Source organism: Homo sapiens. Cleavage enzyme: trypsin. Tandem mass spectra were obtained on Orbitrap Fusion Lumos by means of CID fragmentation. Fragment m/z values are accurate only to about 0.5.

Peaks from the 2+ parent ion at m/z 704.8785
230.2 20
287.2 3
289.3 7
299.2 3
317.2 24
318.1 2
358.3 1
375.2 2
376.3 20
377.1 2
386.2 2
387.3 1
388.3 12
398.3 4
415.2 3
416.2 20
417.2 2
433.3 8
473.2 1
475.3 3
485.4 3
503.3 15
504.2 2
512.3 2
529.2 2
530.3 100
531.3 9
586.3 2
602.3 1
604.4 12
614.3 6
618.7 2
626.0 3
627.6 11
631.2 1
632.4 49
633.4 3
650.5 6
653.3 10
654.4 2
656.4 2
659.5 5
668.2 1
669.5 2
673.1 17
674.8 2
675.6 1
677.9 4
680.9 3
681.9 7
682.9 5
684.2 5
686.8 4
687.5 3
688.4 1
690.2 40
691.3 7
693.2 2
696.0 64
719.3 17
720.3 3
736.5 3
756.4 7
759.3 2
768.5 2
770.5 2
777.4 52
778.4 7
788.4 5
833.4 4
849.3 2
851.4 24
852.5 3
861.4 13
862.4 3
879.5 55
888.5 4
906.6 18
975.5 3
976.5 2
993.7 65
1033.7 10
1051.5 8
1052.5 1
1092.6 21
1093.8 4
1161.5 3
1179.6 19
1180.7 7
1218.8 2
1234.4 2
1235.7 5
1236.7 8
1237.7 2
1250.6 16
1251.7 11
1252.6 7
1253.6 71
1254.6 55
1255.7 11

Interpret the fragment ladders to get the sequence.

Neutral mass 1407.742 Da (precursor m/z 704.8785, 2+).

For the y series, read from the C-terminus and start from water plus a proton (19.018):
y1 376.3: +357.3 = K(+229.16)
y2 433.3: +57.0 = G
y3 530.3: +97.0 = P
y5 777.4: +247.1 = tentatively C(+57.02) + S, order unknown
y6 906.6: +129.2 = E
y7 993.7: +87.1 = S
y8 1092.6: +98.9 = V
Step from the last y ion to MH+: 316.1 = S with the terminal +229.16

We read the b series from the N-terminus, starting from a proton (1.007):
b1 317.2: +316.2 = S with the terminal +229.16
b2 416.2: +99.0 = V
b3 503.3: +87.1 = S
b4 632.4: +129.1 = E
b5 719.3: +86.9 = S
b6 879.5: +160.2 = C(+57.02)
Difference between MH+ less water and the last b ion: 511.2 = a gap that this step does not resolve

Answer: the peptide is (tmt)-SVSESC(cam)PGK(tmt), with calculated mass 1407.743 Da.

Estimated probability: 99%
Annotation: 289.3 (a1), 317.2 (b1), 376.3 (y1), 377.1 (y1+i), 388.3 (a2), 398.3 (b2-H2O), 415.2 (y2-H2O), 416.2 (b2), 417.2 (b2+i), 433.3 (y2), 475.3 (a3), 485.4 (b3-H2O), 503.3 (b3), 504.2 (b3+i), 530.3 (y3), 531.3 (y3+i), 604.4 (a4), 614.3 (b4-H2O), 632.4 (b4), 633.4 (b4+i), 696.0 (parent-H2O(2+)), 719.3 (b5), 720.3 (b5+i), 777.4 (y5), 778.4 (y5+i), 851.4 (a6), 861.4 (b6-H2O), 862.4 (b6-H2O+i), 879.5 (b6), 888.5 (y6-H2O), 906.6 (y6), 975.5 (y7-H2O), 993.7 (y7), 1092.6 (y8), 1093.8 (y8+i)